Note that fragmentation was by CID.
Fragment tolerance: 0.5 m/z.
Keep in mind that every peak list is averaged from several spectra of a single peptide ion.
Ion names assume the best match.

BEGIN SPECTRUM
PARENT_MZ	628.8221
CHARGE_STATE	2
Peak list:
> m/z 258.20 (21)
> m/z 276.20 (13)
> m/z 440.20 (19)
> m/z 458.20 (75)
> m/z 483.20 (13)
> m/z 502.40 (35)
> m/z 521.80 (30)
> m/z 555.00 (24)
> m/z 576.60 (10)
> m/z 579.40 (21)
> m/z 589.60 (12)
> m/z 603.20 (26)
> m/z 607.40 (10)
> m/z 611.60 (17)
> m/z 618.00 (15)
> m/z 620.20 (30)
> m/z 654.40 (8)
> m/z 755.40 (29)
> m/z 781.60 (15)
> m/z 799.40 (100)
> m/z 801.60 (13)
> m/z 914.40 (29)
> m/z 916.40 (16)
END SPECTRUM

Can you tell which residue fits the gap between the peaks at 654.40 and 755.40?
Gap: 101.00 | Match: threonine (T) | Residue mass: 101.05

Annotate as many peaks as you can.
276.20 is y2 +EK | 502.40 is y4 +PE | 603.20 is y5 +T | 799.40 is y7 +PV | 914.40 is y8 +D | 521.80 is y9^2+ +K | 579.40 is y10^2+ +D | 458.20 is b4 | 654.40 is b6 +PV | 755.40 is b7 +T | 258.20 is y2-H2O | 440.20 is b4-H2O | 620.20 is precursor-H2O^2+

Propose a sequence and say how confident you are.
VDKDPVTPEEK
Confidence: secure
Could also be: none found

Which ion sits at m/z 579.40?
m/z 579.40, ion y10^2+, the last 10 residues (DKDPVTPEEK), charge 2+.

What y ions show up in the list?
y2, y4, y5, y7, y8, y9 and y10.

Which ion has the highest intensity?
That's y7 at m/z 799.40, in other words the last 7 residues (PVTPEEK), charge 1+.

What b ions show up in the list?
b4, b6 and b7.